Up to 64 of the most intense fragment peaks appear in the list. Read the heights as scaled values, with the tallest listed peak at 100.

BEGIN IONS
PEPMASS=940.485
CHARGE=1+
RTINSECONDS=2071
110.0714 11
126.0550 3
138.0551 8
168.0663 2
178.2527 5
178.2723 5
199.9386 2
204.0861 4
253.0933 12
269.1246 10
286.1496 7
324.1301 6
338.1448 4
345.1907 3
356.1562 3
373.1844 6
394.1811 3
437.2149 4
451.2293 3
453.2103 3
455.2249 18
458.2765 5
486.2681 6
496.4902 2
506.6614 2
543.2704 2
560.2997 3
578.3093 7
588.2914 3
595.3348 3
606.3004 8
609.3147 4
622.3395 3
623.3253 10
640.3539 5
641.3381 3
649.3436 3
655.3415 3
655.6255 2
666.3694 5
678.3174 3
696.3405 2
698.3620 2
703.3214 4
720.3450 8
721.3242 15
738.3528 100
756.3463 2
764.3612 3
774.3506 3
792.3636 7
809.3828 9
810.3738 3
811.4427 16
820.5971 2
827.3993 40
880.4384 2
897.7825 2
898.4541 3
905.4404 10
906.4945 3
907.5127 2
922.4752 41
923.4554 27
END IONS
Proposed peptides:
1. ERSIHDAL: 50%
2. ERSLHDAL: 25%
3. ERSLHDAI: 25%
Leucine and isoleucine cannot be told apart here.
Fragment assignments for the leading candidate: 455.2249 [y4]; 655.3415 [y6]; 811.4427 [y7]; 286.1496 [b2]; 373.1844 [b3]; 486.2681 [b4]; 623.3253 [b5]; 738.3528 [b6]; 809.3828 [b7]; 437.2149 [y4-H2O]; 606.3004 [b5-NH3]; 720.3450 [b6-H2O]; 721.3242 [b6-NH3]; 792.3636 [b7-NH3]; 345.1907 [a3]; 595.3348 [a5]; 922.4752 [p-H2O]; 923.4554 [p-NH3]; 253.0933 [internal HD]; 324.1301 [internal HDA]; 453.2103 [internal SIHD]; 110.0714 [imm(H)]

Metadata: Source species: Homo sapiens. Cell lysis, HLA class I capture with W6/32 or HLA-DR capture with L243 on Protein A Sepharose, acetic acid elution, MWCO filtration, C18 StageTip desalting; nanoLC-MS/MS on in-house C18 columns, Orbitrap Elite (patients) or Fusion Lumos (cell lines). Recorded for this sample: clinical group: acute myeloid leukemia; extract: HLA-bound peptides (immunoprecipitation). The spectra come from peptides that were not subjected to protease digestion. Fragmentation | HCD.